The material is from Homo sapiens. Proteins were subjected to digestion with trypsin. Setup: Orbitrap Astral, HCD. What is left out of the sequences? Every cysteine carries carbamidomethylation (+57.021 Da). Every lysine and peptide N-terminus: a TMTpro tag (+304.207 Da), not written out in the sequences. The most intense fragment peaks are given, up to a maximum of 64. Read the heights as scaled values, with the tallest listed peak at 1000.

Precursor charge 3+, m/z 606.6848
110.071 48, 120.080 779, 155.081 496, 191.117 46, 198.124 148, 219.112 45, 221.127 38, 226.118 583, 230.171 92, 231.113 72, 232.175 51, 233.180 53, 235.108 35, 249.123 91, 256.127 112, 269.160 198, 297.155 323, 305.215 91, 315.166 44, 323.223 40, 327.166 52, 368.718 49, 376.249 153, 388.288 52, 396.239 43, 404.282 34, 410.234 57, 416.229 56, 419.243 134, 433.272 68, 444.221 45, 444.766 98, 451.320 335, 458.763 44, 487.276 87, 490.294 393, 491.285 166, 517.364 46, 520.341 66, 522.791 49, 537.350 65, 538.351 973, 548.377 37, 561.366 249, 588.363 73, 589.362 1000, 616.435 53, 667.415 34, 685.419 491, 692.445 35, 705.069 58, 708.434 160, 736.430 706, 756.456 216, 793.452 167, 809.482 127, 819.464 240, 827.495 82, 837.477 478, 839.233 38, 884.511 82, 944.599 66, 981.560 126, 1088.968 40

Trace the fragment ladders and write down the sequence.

For precursor m/z 606.6848 and charge 3+: neutral mass 1817.033 Da.

y ions read from the C-terminal end; the starting point is water plus a proton (19.018):
y1 451.320: +432.302 = K(+304.21)
y2 538.351: +87.031 = S
y3 685.419: +147.068 = F
y4 756.456: +71.037 = A
y5 827.495: +71.039 = A
y6 884.511: +57.016 = G
y7 981.560: +97.049 = P
Subtracting the last y ion from MH+: 836.48 = an open gap

With a proton (1.007) as the starting point, the b ladder from the N-terminus reads:
b1 376.249: +375.242 = A with the terminal +304.21
b2 433.272: +57.023 = G
b3 490.294: +57.022 = G
b4 589.362: +99.068 = V
b5 736.430: +147.068 = F
b6 837.477: +101.047 = T

Matched peptide: AGGVFTPGAAFSK. Calculated mass: 1817.033 Da.

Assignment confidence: very strong, 99%
Assigned peaks: y1 = 451.32 | y2 = 538.35 | y3 = 685.42 | y4 = 756.46 | y5 = 827.50 | y6 = 884.51 | y7 = 981.56 | y7^2+ = 491.29 | b1 = 376.25 | b2 = 433.27 | b3 = 490.29 | b4 = 589.36 | b5 = 736.43 | b6 = 837.48 | y2-H2O = 520.34 | y5-H2O = 809.48 | b6-H2O = 819.46 | a4 = 561.37 | a5 = 708.43 | internal-PG = 155.08 | internal-AF-CO = 191.12 | internal-AF = 219.11 | internal-FT-CO = 221.13 | internal-PGA = 226.12 | internal-FT-H2O = 231.11 | internal-FS = 235.11 | internal-FT = 249.12 | internal-TPG = 256.13 | internal-PGAA = 297.16 | internal-TPGA = 327.17 | internal-PGAAF = 444.22 | imm F = 120.08 | cleaved tag = 305.22